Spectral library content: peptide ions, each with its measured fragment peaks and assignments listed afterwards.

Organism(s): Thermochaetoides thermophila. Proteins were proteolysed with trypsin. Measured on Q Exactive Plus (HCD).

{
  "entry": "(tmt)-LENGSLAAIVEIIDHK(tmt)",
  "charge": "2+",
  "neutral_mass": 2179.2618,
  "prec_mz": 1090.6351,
  "peakList": [[110.071,4,"imm(H)"],[121.181,6],[121.187,2],[121.237,7],[121.242,3],[121.293,4],[173.149,3],[173.463,15],[173.473,8],[230.170,34,"whole tag"],[248.180,3],[315.258,8,"a1"],[343.253,11,"b1"],[376.275,24,"y1"],[444.300,3,"a2"],[472.295,12,"b2"],[493.279,3],[512.332,2],[513.333,100,"y2"],[558.341,2,"a3"],[586.337,9,"b3"],[628.361,17,"y3"],[643.362,7,"b4"],[672.439,3],[673.442,3],[702.397,5,"a5"],[730.392,17,"b5"],[741.444,14,"y4"],[815.482,5,"a6"],[825.464,2,"b6-H2O"],[843.476,20,"b6"],[854.530,10,"y5"],[912.010,4],[914.514,26,"b7"],[962.504,2],[965.559,2,"y6-H2O"],[968.529,3,"b8-NH3"],[983.570,11,"y6"],[985.550,31,"b8"],[990.549,2],[1003.566,2],[1012.067,2],[1012.576,5],[1013.072,7],[1067.633,2],[1070.643,2,"a9"],[1073.121,2],[1081.631,12,"parent-H2O++"],[1082.130,29,"parent-NH3++"],[1098.635,25,"b9"],[1195.728,8,"y8"],[1197.702,13,"b10"],[1266.760,8,"y9"],[1326.742,16,"b11"],[1337.795,9,"y10"],[1439.824,11,"b12"],[1450.883,2,"y11"],[1451.877,3,"y11 isotope"],[1552.916,4,"b13"],[1594.936,3,"y13"],[1595.933,5,"y13 isotope"],[1667.941,17,"b14"],[1708.989,2,"y14"],[1931.479,3]]
}
Chance of being right: 0.99

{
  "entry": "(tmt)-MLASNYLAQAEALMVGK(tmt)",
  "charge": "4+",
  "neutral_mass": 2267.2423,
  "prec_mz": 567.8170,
  "peakList": [[104.053,8,"imm(M)"],[136.075,37,"imm(Y)"],[173.462,5],[173.472,5],[183.076,2,"int(AE-H2O)"],[200.102,10,"int(AQ)"],[201.087,6,"int(AE)"],[203.121,4],[211.107,3],[230.170,5,"whole tag"],[266.686,3,"y3++"],[271.139,5,"int(AQA)"],[272.123,6,"int(AEA)"],[311.171,4],[312.118,2],[313.186,3,"int(LAQ)"],[329.145,5,"int(QAE)"],[329.180,5],[361.209,3,"b1"],[376.275,16,"y1"],[383.155,5],[400.182,6,"int(AQAE)"],[432.293,5],[433.296,100,"y2"],[442.266,4],[447.312,8],[455.237,11],[471.218,2],[474.293,7,"b2"],[489.270,3],[511.780,13],[531.363,2],[532.364,48,"y3"],[545.330,12,"b3"],[546.381,6],[547.297,12],[562.354,3],[584.303,3],[611.326,2],[614.352,5,"b4-H2O"],[625.319,3],[632.363,9,"b4"],[646.846,15],[663.405,30,"y4"],[693.448,9],[718.409,4,"a5"],[728.397,4,"b5-H2O"],[738.404,5],[745.402,2],[746.406,56,"b5"],[776.489,8,"y5"],[826.464,4],[847.525,5,"y6"],[881.475,4,"a6"],[891.462,2,"b6-H2O"],[892.478,6],[908.468,2],[909.468,41,"b6"],[976.570,3,"y7"],[1005.527,3,"b7-NH3"],[1022.553,14,"b7"],[1047.602,3,"y8"],[1093.589,15,"b8"],[1221.652,4,"b9"]]
}
Chance of being right: 0.99